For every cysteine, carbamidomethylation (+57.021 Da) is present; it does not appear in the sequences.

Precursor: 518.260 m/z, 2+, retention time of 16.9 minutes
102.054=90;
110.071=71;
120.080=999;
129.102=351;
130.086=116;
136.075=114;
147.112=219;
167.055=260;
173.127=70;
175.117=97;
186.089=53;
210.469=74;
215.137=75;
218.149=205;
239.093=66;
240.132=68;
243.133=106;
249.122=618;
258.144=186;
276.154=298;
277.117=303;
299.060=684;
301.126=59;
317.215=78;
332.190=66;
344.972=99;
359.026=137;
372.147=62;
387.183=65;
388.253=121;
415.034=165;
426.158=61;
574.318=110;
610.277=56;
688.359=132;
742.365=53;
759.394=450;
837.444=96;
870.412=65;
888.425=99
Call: FEANGEAVAK
Certainty: very high
Could also be: none in contention
Modified residues: none; Matched intensity: 55%; Cleavages seen: 7 of 9; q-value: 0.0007; Measured neutral mass: 1034.505 Da
Identified fragments:
102.054=90 = imm. E;
110.071=71 = n/a;
120.080=999 = imm. F;
129.102=351 = y1-H2O;
130.086=116 = y1-NH3;
136.075=114 = n/a;
147.112=219 = y1;
167.055=260 = n/a;
173.127=70 = n/a;
175.117=97 = n/a;
186.089=53 = n/a;
210.469=74 = n/a;
215.137=75 = n/a;
218.149=205 = y2;
239.093=66 = n/a;
240.132=68 = n/a;
243.133=106 = n/a;
249.122=618 = a2;
258.144=186 = n/a;
276.154=298 = n/a;
277.117=303 = b2;
299.060=684 = n/a;
301.126=59 = n/a;
317.215=78 = y3;
332.190=66 = n/a;
344.972=99 = n/a;
359.026=137 = n/a;
372.147=62 = internal EANG;
387.183=65 = n/a;
388.253=121 = y4;
415.034=165 = n/a;
426.158=61 = n/a;
574.318=110 = y6;
610.277=56 = n/a;
688.359=132 = y7;
742.365=53 = y8-NH3;
759.394=450 = y8;
837.444=96 = n/a;
870.412=65 = n/a;
888.425=99 = n/a

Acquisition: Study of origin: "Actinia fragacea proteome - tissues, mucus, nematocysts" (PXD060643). Source species: Actinia fragacea. Conditions of this sample: extract: SDT buffer protein extract, trypsin digest. Proteolytic enzyme: trypsin. The mass spectrometer was Q Exactive HF.